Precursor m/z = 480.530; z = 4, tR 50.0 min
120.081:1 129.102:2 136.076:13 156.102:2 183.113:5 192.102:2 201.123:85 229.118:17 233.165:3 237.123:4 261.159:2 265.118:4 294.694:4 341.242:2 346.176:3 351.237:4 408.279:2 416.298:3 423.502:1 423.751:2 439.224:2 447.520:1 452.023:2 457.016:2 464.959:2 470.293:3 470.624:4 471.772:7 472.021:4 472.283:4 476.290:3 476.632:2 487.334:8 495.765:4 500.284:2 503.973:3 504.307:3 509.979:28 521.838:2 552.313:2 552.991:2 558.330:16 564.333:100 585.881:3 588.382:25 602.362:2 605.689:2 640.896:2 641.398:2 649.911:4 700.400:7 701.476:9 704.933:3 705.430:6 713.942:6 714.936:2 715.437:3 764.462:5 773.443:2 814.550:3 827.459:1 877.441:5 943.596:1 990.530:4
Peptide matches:
1) DLYTQQKVEILTALRK (99%)
Modifications: none; Theoretical neutral mass: 1918.0888 Da; Bond coverage: 12 of 15; Taxon: Homo sapiens; Stretches of unproven order: D1-L2, L14-K16
Identified fragments: 564.333 y14+++ | 201.123 a2+ | 509.979 y13+++ | 588.382 y5+ | 229.118 b2+ | 136.076 imm(Y) | 487.334 y4+ | 713.942 y12++ | 705.430 y12-NH3++ | 877.441 b7+ | 764.462 y13++ | 237.123 int. YT-CO | 294.694 y5++ | 649.911 y11++ | 351.237 y6++ | 265.118 int. YT | 704.933 y12-H2O++ | 416.298 y3+ | 814.550 y7+ | 585.881 y10++ | 439.224 b7++ | 641.398 y11-NH3++ | 521.838 y9++ | 129.102 y1-H2O+ | 423.751 y14++++ isotope | 943.596 y8+ | 423.502 y14++++

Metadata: Organism of origin: Homo sapiens. Proteolytic enzyme: trypsin. MS2 fragmentation method: HCD.